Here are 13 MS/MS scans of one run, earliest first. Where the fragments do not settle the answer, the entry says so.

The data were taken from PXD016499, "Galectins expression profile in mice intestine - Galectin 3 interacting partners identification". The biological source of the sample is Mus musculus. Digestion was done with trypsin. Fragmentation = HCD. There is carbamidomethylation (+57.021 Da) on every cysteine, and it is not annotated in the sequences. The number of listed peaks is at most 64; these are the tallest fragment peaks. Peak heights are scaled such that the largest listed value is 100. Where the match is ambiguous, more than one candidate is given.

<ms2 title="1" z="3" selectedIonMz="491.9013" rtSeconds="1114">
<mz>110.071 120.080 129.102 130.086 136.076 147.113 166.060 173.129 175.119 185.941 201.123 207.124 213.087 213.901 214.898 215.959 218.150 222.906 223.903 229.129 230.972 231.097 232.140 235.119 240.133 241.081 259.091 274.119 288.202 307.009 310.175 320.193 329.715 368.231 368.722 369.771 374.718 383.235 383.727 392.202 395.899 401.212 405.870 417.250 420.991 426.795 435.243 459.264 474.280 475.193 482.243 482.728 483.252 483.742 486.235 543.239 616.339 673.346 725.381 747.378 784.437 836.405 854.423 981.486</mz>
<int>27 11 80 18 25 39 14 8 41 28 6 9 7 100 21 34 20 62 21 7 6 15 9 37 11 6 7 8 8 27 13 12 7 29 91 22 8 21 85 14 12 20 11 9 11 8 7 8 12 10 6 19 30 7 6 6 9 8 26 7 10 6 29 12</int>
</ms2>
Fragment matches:
110.071,immonium H
175.119,y1
231.097,a2
241.081,b2-H2O
259.091,b2
401.212,y3
405.870,y10^3+
475.193,b4-H2O
482.243,y8-H2O^2+
482.728,y8-NH3^2+
616.339,y5
747.378,y6
981.486,y8
Match: EEPHPHMSKPER 0.90
Chemical formula: C62H96N20O20S | Order not fixed by the main ion series: P3-H4, P5-H6, S8-K9, P10-E11

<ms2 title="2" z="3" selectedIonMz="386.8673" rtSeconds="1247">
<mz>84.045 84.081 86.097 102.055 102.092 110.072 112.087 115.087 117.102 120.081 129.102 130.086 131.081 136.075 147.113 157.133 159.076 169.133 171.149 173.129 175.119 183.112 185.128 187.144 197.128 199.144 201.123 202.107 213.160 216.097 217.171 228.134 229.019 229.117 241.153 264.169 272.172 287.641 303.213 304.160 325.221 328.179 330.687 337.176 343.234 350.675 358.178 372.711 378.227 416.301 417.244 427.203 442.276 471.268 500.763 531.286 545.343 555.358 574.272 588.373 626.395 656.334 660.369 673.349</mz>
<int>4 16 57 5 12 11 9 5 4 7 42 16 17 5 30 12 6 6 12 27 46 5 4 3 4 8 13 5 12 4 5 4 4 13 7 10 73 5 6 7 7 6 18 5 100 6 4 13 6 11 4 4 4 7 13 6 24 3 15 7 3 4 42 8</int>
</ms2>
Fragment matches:
84.045,immonium E-H2O
86.097,immonium L/I
102.055,immonium E
112.087,immonium R-NH3
131.081,a2
159.076,b2
175.119,y1
500.763,y8^2+
Match: SASQLEPDRR 0.60

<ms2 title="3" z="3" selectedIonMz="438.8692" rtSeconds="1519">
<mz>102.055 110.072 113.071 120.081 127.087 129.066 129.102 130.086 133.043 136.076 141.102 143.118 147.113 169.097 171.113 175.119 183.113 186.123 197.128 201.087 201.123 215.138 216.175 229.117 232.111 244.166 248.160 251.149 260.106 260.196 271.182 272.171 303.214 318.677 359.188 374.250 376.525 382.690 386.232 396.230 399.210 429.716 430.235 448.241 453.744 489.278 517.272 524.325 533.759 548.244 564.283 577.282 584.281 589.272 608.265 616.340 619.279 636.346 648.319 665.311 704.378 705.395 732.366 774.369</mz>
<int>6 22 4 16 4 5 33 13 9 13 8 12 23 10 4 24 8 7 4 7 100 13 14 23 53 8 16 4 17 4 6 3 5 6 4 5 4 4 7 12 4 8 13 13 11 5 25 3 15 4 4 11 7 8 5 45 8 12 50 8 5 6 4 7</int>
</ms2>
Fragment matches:
133.043,immonium C(cam)
136.076,immonium Y
175.119,y1
271.182,y4^2+
396.230,y6^2+
453.744,y7^2+
524.325,y4-NH3
533.759,y8^2+
584.281,y9^2+
Match: M(ox)TCDSYPIRR 0.90
Chemical formula: C53H87N17O18S2 | Order not fixed by the main ion series: S5-Y6, P7-R9

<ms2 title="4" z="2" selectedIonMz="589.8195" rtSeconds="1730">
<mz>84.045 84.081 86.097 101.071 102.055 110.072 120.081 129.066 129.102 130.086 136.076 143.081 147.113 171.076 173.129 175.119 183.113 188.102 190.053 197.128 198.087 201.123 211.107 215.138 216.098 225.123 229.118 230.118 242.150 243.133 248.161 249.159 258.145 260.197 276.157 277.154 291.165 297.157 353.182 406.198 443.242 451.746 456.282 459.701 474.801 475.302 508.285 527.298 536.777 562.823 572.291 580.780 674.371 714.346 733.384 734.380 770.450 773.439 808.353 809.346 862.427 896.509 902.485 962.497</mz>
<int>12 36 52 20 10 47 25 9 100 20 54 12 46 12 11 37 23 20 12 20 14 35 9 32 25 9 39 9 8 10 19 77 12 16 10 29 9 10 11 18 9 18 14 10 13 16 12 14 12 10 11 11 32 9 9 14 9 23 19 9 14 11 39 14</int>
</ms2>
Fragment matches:
84.045,immonium E-H2O
84.081,immonium K-NH3
86.097,immonium L/I
102.055,immonium E
110.072,immonium H
120.081,immonium F
136.076,immonium Y
175.119,y1
249.159,a2
277.154,b2
406.198,b3
451.746,y7^2+
508.285,y8^2+
527.298,y4
674.371,y5
773.439,y6
902.485,y7
Match: YIEVFKSHR 0.99
Chemical formula: C55H83N15O14 | Order not fixed by the main ion series: K6-H8

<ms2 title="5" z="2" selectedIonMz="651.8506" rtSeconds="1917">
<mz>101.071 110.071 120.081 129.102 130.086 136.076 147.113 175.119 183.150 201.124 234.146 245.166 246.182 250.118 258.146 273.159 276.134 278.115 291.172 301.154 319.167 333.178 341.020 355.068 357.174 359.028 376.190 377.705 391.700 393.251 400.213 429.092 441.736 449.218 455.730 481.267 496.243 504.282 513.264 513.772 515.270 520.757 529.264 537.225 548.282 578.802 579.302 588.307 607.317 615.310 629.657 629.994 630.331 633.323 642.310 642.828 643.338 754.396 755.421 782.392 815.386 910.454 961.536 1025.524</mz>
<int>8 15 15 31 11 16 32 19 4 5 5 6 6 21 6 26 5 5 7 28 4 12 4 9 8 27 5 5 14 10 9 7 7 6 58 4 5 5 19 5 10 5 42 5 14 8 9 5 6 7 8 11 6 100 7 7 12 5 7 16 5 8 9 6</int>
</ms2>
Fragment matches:
101.071,immonium Q
110.071,immonium H
120.081,immonium F
129.102,y1-H2O
130.086,y1-NH3
136.076,immonium Y
147.113,y1
246.182,y2
391.700,b6^2+
393.251,y3
449.218,b3
455.730,b7^2+
504.282,y4-NH3
520.757,b8-NH3^2+
529.264,b8^2+
548.282,b4
578.802,b9^2+
579.302,b9^2+ isotope
643.338,precursor-NH3^2+
754.396,a6
755.421,y6
782.392,b6
910.454,b7
Match: RYEVPHQFVK 0.99
Chemical formula: C61H91N17O15 | Order not fixed by the main ion series: R1-E3, P5-H6

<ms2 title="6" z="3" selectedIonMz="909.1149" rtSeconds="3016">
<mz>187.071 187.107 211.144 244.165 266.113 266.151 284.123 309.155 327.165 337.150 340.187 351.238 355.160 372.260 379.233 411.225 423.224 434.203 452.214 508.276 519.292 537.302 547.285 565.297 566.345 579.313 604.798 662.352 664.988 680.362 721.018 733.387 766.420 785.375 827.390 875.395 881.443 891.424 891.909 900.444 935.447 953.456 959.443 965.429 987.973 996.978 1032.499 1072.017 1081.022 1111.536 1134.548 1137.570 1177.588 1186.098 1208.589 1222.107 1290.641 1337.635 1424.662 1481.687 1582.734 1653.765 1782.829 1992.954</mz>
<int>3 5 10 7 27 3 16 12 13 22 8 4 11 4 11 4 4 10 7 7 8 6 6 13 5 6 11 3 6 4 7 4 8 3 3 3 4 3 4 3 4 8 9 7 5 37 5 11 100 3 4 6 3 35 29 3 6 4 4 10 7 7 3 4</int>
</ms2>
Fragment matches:
187.071,b2
211.144,int(PI)
244.165,y2
266.113,b3-H2O
266.151,int(PAP)
284.123,b3
327.165,a4
337.150,b4-H2O
340.187,int(PLE)
355.160,b4
372.260,y3
379.233,int(PAPI)
411.225,int(APLE)
434.203,b5-H2O
452.214,b5
508.276,int(PAPLE)
537.302,a6
547.285,b6-H2O
565.297,b6
566.345,y5
579.313,int(PAPLEA)
604.798,y11^2+
662.352,b7
733.387,b8
766.420,y7
827.390,y16^2+
881.443,y8
891.909,y17^2+
987.973,y19-H2O^2+
996.978,y19^2+
1032.499,y20^2+
1072.017,y21-H2O^2+
1081.022,y21^2+
1111.536,y10
1137.570,y22^2+
1177.588,y23-NH3^2+
1186.098,y23^2+
1208.589,y11
1337.635,y12
1424.662,y13
1481.687,y14
1582.734,y15
1653.765,y16
1782.829,y17
1992.954,y19
Match: EGPAPIPAPLEATGSEPTEDAEGHKPK 0.99
Chemical formula: C118H185N31O43 | Order not fixed by the main ion series: E1-G2, P9-L10, T18-E19, A21-E22, G23-H24, P26-K27

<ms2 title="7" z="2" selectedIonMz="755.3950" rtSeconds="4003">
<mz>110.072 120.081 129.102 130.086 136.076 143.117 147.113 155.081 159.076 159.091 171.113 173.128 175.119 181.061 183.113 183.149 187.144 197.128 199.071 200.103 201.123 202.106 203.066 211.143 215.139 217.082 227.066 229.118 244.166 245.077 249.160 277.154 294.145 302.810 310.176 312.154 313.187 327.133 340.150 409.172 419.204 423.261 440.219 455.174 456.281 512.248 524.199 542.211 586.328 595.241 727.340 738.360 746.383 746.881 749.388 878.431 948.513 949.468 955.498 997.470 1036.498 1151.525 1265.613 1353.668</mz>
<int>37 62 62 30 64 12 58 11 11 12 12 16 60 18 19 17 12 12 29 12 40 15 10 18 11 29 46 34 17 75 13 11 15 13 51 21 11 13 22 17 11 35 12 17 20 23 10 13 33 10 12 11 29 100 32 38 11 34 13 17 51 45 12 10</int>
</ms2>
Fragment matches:
120.081,immonium F
175.119,y1
419.204,y3-NH3
746.383,b6
746.881,precursor-NH3^2+
948.513,y8
1353.668,y11
Match: RFEEALQSIFNR 0.90
Chemical formula: C67H104N20O20 | Order not fixed by the main ion series: F2-E4, A5-L6, Q7-N11

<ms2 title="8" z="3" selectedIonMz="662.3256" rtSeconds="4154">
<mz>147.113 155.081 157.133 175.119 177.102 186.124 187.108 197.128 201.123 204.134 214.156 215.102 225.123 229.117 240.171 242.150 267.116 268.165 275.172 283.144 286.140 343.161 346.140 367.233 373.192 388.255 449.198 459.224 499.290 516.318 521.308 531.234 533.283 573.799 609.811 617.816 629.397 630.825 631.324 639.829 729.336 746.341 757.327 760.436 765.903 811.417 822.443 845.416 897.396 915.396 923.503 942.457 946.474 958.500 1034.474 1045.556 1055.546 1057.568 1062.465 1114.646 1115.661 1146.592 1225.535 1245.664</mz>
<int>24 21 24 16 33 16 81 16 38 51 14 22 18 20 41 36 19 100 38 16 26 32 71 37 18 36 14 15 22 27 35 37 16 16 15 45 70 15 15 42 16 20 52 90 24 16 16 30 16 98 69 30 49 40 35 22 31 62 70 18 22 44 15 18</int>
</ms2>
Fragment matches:
147.113,y1
186.124,y2-H2O
187.108,y2-NH3
204.134,y2
242.150,int(LAG)
275.172,y3
373.192,int(MLQ)
388.255,y4
449.198,b8-H2O^2+
499.290,y5-NH3
516.318,y5
531.234,b4
629.397,y6
729.336,a6
757.327,b6
760.436,y7
897.396,b8-H2O
915.396,b8
923.503,y8
1034.474,a9
1062.465,b9
1225.535,b10
Match: CVRDPETGFYMLQLAGK 0.99
Chemical formula: C87H137N23O26S2 | Order not fixed by the main ion series: C1-D4, P5-E6, T7-G8

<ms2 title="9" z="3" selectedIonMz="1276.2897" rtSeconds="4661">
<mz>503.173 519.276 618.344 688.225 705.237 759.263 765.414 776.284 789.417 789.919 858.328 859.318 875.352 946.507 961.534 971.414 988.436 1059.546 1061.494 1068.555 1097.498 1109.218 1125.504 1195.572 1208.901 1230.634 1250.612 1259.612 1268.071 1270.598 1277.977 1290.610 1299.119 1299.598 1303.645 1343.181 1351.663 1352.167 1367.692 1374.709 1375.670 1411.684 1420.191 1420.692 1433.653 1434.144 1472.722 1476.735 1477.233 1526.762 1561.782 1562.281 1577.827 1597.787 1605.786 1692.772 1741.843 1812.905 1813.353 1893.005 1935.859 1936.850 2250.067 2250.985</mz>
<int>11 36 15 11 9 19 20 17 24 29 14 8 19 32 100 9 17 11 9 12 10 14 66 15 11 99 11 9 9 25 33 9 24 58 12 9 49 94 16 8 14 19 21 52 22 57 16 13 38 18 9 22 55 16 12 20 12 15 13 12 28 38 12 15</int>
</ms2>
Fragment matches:
503.173,b5
519.276,y5
618.344,y6
688.225,b7-NH3
705.237,b7
759.263,b8-NH3
765.414,y7
776.284,b8
789.417,y15^2+
789.919,y15^2+ isotope
858.328,b9-NH3
875.352,b9
946.507,y17^2+
961.534,y9
971.414,b10-NH3
988.436,b10
1059.546,y10-NH3
1097.498,a11
1125.504,b11
1230.634,y12
1270.598,precursor-NH3^3+
1290.610,b23-NH3^2+
1299.119,b23^2+
1343.181,y24-NH3^2+
1351.663,y24^2+
1352.167,y24^2+ isotope
1367.692,y13
1411.684,y25-NH3^2+
1420.191,y25^2+
1420.692,y25^2+ isotope
1433.653,b26^2+
1434.144,b26^2+ isotope
1476.735,y26^2+
1477.233,y26^2+ isotope
1561.782,y28^2+
1562.281,y28^2+ isotope
1577.827,y15
1692.772,b16
1935.859,b18
1936.850,b18 isotope
Match: NESGDMAAVIHPNLQDQDWKPLHPGDPVFVSLDGK 0.90
Chemical formula: C169H256N46O54S | Order not fixed by the main ion series: N1-D5, M6-A7, P12-D16, Q17-D18, W19-K20, P21-L22, P24-D26, P27-V28, S31-K35

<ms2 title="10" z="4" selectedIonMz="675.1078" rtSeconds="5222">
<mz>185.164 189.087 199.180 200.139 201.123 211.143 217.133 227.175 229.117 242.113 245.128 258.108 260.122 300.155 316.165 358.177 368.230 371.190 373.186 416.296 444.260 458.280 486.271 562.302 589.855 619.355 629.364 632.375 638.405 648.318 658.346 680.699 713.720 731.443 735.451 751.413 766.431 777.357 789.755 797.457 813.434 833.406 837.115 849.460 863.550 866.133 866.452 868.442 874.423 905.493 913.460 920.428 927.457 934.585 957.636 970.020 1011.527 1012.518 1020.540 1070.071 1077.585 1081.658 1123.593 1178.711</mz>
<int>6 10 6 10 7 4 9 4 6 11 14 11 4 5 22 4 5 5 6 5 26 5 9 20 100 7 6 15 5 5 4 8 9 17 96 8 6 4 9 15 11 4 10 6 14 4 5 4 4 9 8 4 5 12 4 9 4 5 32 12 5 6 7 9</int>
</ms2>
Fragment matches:
189.087,b2
200.139,y3-NH3^2+
242.113,b3-H2O
258.108,int(AAD)
260.122,b3
300.155,int(ADL)
371.190,int(AADL)
416.296,y3
486.271,int(SELR)
632.375,y5
658.346,b7
680.699,y17^3+
713.720,y18^3+
731.443,y6
751.413,y19^3+
789.755,y20^3+
797.457,y13^2+
813.434,y21^3+
837.115,y22^3+
866.133,y23^3+
905.493,y15^2+
927.457,b17^2+
970.020,y16^2+
1011.527,y17-H2O^2+
1020.540,y17^2+
1070.071,y18^2+
Match: TSAADLVTETDHRVEDLIVSELRK 0.99
Chemical formula: C114H193N33O42 | Order not fixed by the main ion series: T10-D11, H12-L17, S20-E21, L22-K24

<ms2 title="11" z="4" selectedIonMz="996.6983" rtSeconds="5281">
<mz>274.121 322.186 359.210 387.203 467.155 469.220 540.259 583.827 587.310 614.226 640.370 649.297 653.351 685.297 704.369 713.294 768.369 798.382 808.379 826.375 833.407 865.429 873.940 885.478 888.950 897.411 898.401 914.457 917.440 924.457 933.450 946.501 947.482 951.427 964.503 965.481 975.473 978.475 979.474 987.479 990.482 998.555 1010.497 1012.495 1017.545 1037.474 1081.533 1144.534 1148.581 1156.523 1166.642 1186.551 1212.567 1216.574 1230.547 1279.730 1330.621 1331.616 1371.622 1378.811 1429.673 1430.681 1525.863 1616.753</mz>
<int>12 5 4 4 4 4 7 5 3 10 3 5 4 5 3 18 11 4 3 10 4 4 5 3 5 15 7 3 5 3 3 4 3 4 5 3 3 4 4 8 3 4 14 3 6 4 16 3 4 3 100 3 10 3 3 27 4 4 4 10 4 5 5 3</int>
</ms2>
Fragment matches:
274.121,b3
322.186,y2
359.210,a4
387.203,b4
469.220,y3
540.259,y4
653.351,y5
704.369,y6-CH4SO
768.369,y6
897.411,y7
917.440,b9
946.501,y8-CH4SO
951.427,b18^2+
1010.497,y8
1081.533,y9
1148.581,y10-CH4SO
1212.567,y10
Match: MAAISESNINLCGSHCGVSIGEDGPSQMALEDLAM(ox)FR 0.90
Chemical formula: C163H263N47O59S5 | Order not fixed by the main ion series: M1-A3, S5-I9, N10-V18, S19-Q27, F36-R37
Looks chimeric with: GDFM(ox)FVIPALQVAHFQR/2 at m/z 996.51, with b5 614.226, b6 713.294, b7 826.375, y8 998.555, y10 1166.642, y11 1279.730, y13 1525.863

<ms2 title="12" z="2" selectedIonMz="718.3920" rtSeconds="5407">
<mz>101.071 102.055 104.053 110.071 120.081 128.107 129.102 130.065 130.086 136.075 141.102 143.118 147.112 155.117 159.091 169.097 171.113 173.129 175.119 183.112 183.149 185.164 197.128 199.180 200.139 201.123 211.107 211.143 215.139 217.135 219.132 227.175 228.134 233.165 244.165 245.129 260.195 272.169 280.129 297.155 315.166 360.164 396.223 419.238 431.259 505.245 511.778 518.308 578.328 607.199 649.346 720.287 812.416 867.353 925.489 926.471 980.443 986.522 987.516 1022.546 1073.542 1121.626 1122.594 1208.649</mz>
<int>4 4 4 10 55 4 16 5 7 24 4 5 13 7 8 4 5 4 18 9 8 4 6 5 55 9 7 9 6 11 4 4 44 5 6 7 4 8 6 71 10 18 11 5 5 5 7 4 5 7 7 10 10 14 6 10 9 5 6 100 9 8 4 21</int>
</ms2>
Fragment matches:
104.053,immonium M
120.081,immonium F
136.075,immonium Y
173.129,int(LS-CO)
175.119,y1
183.112,int(LS-H2O)
183.149,int(PL-CO)
197.128,int(VP)
200.139,a2
201.123,int(LS)
211.107,b2-NH3
211.143,int(PL)
217.135,int(FP-CO)
228.134,b2
245.129,int(FP)
272.169,y2
297.155,b3-H2O
315.166,b3
396.223,b4-H2O
419.238,y3
505.245,int(PLYM)
511.778,y8^2+
518.308,y4
649.346,y5
812.416,y6
925.489,y7
1022.546,y8
1121.626,y9
1208.649,y10
Match: NLSVPLYMVFPR 0.99
Chemical formula: C68H106N16O16S | Order not fixed by the main ion series: N1-L2

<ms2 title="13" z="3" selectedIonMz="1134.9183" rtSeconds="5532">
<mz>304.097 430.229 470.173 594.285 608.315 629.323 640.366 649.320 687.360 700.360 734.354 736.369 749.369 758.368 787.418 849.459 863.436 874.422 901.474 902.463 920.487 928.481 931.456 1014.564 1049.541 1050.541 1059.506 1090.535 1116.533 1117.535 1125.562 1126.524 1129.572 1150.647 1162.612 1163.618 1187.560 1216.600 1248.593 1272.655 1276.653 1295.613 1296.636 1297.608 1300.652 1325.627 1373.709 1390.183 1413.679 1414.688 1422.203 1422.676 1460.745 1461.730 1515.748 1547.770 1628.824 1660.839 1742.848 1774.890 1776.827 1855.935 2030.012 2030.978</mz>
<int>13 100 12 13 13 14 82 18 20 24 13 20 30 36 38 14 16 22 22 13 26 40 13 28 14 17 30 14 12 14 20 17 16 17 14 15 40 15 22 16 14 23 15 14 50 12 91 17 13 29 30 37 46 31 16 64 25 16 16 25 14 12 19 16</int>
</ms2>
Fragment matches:
430.229,y4
594.285,b11^2+
629.323,b5
640.366,y6
687.360,y12^2+
700.360,b6
749.369,b14-H2O^2+
758.368,b14^2+
863.436,b16-NH3^2+
874.422,b8
901.474,y8
928.481,b17^2+
931.456,b9
1014.564,y9
1059.506,b10
1129.572,y10
1163.618,y21-H2O^2+
1187.560,b11
1272.655,a12
1276.653,y11
1300.652,b12
1373.709,y12
1414.688,b13
1422.203,b26-NH3^2+
1460.745,y13
1515.748,b14
1547.770,y14
1628.824,b15
1660.839,y15
1742.848,b16
1774.890,y16
1855.935,b17
2030.012,b19
Match: RLETEASSGQQLNTLNLSSPFDLNFPLPGEK 0.90
Chemical formula: C149H236N40O51 | Order not fixed by the main ion series: R1-E5, N24-F25, P26-L27, P28-K31